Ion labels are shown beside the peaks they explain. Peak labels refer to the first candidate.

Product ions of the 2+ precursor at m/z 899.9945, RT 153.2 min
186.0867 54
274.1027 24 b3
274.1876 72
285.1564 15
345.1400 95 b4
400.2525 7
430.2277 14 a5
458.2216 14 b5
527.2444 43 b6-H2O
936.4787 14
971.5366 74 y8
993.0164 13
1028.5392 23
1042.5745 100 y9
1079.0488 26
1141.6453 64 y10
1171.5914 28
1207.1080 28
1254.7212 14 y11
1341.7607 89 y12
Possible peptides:
- SGEAISLVAPDEEKLLK: probable
Modified residues: none
Theoretical neutral mass: 1797.9724 Da
Intensity explained: 65%
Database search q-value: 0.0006
From protein: ATP-dependent RNA helicase RhlE (rhlE, Q88D48)
Location: 346-362
Species: Pseudomonas putida
Order not fixed by the main ion series: S1-E3, P10-K17

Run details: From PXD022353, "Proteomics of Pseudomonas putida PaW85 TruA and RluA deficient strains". Taxon: Pseudomonas putida KT2440. The sample: strain: PaW85 (KT2440 isogenic); material: whole cells; genotype: truA deletion; medium: M9 glucose + casamino acids; time: mid-log phase. Cleavage enzyme: trypsin. Instrument of acquisition: LTQ Orbitrap XL.